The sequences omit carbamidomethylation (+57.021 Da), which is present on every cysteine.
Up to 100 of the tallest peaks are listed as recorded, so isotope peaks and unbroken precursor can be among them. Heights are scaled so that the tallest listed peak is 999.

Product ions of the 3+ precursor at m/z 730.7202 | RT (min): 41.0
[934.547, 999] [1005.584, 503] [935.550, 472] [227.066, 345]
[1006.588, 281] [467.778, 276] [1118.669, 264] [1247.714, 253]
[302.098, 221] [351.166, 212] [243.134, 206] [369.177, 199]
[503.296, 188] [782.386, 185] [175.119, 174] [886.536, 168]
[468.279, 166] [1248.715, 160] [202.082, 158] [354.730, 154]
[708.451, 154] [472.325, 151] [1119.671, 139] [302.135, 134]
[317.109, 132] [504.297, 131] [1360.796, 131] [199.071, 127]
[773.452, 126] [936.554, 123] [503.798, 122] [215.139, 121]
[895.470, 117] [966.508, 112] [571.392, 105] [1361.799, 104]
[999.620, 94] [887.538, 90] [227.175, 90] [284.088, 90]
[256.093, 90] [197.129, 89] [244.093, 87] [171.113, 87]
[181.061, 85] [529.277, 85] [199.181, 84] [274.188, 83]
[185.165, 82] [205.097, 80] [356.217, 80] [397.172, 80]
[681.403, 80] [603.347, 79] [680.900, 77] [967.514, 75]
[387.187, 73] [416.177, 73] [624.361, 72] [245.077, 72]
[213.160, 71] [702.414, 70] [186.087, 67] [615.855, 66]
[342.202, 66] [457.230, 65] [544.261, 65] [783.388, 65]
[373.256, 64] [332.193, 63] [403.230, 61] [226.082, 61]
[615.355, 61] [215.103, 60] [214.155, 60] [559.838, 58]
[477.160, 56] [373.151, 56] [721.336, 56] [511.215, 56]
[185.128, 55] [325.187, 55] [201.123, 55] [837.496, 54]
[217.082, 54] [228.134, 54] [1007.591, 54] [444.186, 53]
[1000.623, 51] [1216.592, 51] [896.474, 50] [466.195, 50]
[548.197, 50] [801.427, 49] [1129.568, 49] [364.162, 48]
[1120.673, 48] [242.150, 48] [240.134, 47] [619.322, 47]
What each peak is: 175.119 [y1 +R], 274.188 [y2 +V], 373.256 [y3 +V], 472.325 [y4 +V], 571.392 [y5 +V], 708.451 [y6 +H], 354.730 [y6²⁺], 837.496 [y7 +E], 934.547 [y8 +P], 467.778 [y8²⁺], 1005.584 [y9 +A], 503.296 [y9²⁺], 1118.669 [y10 +I], 559.838 [y10²⁺], 1247.714 [y11 +E], 624.361 [y11²⁺], 1360.796 [y12 +I], 680.900 [y12²⁺], 245.077 [b2 +ED], 302.098 [b3 +G], 615.355 [y11-H2O²⁺], 227.066 [b2-H2O], 284.088 [b3-H2O], 397.172 [b4-H2O], 511.215 [b5-H2O], 217.082 [a2], 171.113 [internal GL], 185.128 [internal IA], 185.165 [internal VI-CO], 202.082 [internal NS], 213.160 [internal VI], 215.103 [internal DV], 215.139 [internal IE-CO], 228.134 [internal LN], 243.134 [internal IE], 302.135 [internal SDV], 317.109 [internal NSD], 342.202 [internal VIE], 356.217 [internal IEI], 364.162 [internal PEH], 416.177 [internal NSDV], 457.230 [internal DVIE], 468.279 [y8²⁺ isotope], 503.798 [y9²⁺ isotope], 615.855 [y11-H2O²⁺ isotope], 681.403 [y12²⁺ isotope], 935.550 [y8 isotope], 936.554 [y8 2nd isotope], 1006.588 [y9 isotope], 1007.591 [y9 2nd isotope], 1119.671 [y10 isotope], 1120.673 [y10 2nd isotope], 1248.715 [y11 isotope], 1361.799 [y12 isotope]
What it could be:
1. EDGLNSDVIEIAPEHVVVVR | 99%
Calculated monoisotopic mass: 2189.1328 Da
Error: +2.7 ppm
Share of listed intensity explained: 68%
Bond coverage: 14 of 19
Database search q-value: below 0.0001
Order taken from the database: E1-D2, L4-V8
Probably co-isolated: QDSYAIYDVMVR/2 at m/z 730.35, with 244.093 [b2], 504.297 [y4], 619.322 [y5], 782.386 [y6], 895.470 [y7], 966.508 [y8], 1129.568 [y9]

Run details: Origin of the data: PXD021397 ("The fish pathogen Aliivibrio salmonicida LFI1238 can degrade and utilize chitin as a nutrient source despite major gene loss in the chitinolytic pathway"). In terms of species, the sample is from Aliivibrio salmonicida LFI1238. Conditions of this sample: strain: LFI1238; medium: minimal medium with 1% beta-chitin as sole carbon source; time: mid-exponential phase. Peptides were produced with trypsin as the protease. Spectra from Q Exactive, fragmentation method HCD.